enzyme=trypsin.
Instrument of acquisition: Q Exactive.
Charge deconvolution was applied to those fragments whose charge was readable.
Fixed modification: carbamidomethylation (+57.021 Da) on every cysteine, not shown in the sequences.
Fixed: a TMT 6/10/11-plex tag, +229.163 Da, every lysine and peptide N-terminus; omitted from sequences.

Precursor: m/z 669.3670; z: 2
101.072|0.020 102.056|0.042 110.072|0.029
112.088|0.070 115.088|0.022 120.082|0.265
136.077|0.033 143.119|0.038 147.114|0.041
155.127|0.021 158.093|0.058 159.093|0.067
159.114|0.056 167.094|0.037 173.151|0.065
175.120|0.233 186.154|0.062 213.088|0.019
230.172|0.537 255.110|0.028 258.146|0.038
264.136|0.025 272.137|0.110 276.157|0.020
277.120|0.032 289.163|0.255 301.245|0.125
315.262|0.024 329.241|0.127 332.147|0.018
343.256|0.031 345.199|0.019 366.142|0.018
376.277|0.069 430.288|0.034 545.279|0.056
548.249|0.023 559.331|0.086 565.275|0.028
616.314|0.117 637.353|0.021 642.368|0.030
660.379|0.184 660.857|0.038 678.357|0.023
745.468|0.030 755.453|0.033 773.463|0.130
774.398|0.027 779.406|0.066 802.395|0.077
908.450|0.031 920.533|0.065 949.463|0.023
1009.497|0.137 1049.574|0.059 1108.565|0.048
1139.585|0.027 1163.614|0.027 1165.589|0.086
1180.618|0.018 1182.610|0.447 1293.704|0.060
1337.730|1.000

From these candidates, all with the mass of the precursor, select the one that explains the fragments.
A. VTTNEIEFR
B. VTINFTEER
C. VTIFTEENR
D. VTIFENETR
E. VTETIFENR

The answer is E. The matched b and y ions number 6 for A, 6 for B, 9 for C, 6 for D and 15 for E.

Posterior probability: 99%
Fragment assignments: {"102.056": "immonium E", "112.088": "immonium R-NH3", "120.082": "immonium F", "158.093": "y1-NH3", "175.120": "y1", "230.172": "tag ion", "272.137": "y2-NH3", "289.163": "y2", "301.245": "a1", "329.241": "b1", "332.147": "int. TET", "430.288": "b2", "548.249": "y4-NH3", "559.331": "b3", "565.275": "y4", "642.368": "b4-H2O", "660.379": "b4", "660.857": "p-NH3^2+", "678.357": "y5", "745.468": "a5", "755.453": "b5-H2O", "773.463": "b5", "779.406": "y6", "908.450": "y7", "920.533": "b6", "1009.497": "y8", "1049.574": "b7", "1163.614": "b8", "1337.730": "p"}